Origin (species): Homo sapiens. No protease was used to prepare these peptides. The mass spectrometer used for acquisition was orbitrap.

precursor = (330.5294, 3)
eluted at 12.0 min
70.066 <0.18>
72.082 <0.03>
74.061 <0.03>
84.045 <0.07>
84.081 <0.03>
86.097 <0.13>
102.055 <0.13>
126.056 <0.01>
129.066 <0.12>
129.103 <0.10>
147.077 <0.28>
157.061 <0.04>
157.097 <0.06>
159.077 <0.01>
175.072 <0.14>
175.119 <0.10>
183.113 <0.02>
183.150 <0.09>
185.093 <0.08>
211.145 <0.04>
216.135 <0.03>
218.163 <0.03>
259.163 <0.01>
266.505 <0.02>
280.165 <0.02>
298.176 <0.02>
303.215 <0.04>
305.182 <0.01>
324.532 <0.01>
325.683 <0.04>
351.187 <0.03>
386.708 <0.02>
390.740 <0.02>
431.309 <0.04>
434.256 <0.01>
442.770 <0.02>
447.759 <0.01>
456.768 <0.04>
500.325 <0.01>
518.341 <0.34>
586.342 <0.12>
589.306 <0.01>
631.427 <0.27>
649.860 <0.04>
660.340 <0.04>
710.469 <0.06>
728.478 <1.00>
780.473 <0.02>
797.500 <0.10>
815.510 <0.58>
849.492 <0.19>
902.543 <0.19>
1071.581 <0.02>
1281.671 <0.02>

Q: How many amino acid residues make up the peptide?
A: 9 amino acid residues.

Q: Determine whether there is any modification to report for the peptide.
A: Modifications to report: none.

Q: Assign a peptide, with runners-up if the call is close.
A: SSSPLSKKR
Estimated probability: 0.99

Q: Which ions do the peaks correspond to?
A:
- 175.119: y1+
- 303.215: y2+
- 431.309: y3+
- 518.341: y4+
- 631.427: y5+
- 728.478: y6+
- 815.510: y7+
- 902.543: y8+
- 175.072: b2+
- 710.469: y6-H2O+
- 797.500: y7-H2O+
- 442.770: y8-H2O++
- 157.061: b2-H2O+
- 147.077: a2+
- 157.097: internal SP-CO
- 183.150: internal PL-CO
- 185.093: internal SP
- 211.145: internal PL
- 216.135: internal SK
- 280.165: internal SPL-H2O
- 298.176: internal SPL
- 70.066: P immonium
- 84.081: K-NH3 immonium
- 86.097: L/I immonium

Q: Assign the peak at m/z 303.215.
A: It is y2+ at m/z 303.215: the last 2 residues (KR), charge 1+.

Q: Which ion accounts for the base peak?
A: The identity of the m/z 728.478 peak is y6+: the last 6 residues (PLSKKR), charge 1+.